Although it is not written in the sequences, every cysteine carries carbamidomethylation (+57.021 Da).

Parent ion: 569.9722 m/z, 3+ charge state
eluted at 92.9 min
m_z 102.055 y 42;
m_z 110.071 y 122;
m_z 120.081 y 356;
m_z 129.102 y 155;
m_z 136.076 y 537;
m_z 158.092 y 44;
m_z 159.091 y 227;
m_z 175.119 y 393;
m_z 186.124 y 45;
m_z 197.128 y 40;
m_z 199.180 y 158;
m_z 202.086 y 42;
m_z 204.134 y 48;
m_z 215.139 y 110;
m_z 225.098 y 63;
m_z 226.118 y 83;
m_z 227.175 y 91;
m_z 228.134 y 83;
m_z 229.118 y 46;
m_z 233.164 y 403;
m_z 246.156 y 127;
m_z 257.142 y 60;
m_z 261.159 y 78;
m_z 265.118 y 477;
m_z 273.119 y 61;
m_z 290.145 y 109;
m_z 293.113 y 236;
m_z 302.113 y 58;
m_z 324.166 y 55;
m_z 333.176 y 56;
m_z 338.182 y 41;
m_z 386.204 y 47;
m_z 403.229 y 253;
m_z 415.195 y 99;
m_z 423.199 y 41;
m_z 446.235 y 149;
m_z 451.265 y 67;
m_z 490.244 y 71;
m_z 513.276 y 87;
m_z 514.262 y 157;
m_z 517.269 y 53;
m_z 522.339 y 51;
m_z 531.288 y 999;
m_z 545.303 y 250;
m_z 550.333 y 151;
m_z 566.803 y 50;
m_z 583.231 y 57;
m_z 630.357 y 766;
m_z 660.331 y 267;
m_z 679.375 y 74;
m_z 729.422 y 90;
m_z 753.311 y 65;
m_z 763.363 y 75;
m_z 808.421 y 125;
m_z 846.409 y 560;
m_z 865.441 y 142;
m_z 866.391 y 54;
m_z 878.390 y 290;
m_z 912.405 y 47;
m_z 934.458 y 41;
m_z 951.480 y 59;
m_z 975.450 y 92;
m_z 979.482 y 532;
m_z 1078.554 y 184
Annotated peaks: y4 531.29, y5 630.36, b9 979.48, y1 175.12, y3 403.23, b10 1078.55, a2 199.18, y4-NH3 514.26, b5 550.33, b8 865.44, b7 808.42, imm H 110.07, y2 290.15, b2 227.18, y6 729.42, y4-H2O 513.28, int VQ 228.13, b6 679.38, b9 2+ 490.24, b4 451.27, int SH 225.10, y2-NH3 273.12, y4-H2O 2+ 257.14, int SHV 324.17, a5 522.34, y3-NH3 386.20, int VE 229.12, y1-NH3 158.09, imm E 102.06, int LSH 338.18
Match: ILSHVEEGNVVQLDR
Confidence: 99%
Modifications: none | Formula: C73H122N22O25 | Mass error: -0.2 ppm | Matched intensity: 49% | Bonds covered: 12 of 14 | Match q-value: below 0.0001
Likely co-fragmented peptide: YEWDVAEAR [z=2] - y2 246.16, b2 293.11, y4 446.24, y5 545.30, y6 660.33, y7 846.41, y8 975.45

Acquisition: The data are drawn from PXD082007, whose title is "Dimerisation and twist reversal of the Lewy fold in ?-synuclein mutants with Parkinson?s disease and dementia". Source organism: Homo sapiens. Experimental condition: material: brain; extract: sarkosyl-insoluble fraction; clinical group: Parkinson's disease; method: label-free LC-MS/MS, Q Exactive Plus. The sample was digested using trypsin. Frag. method: HCD.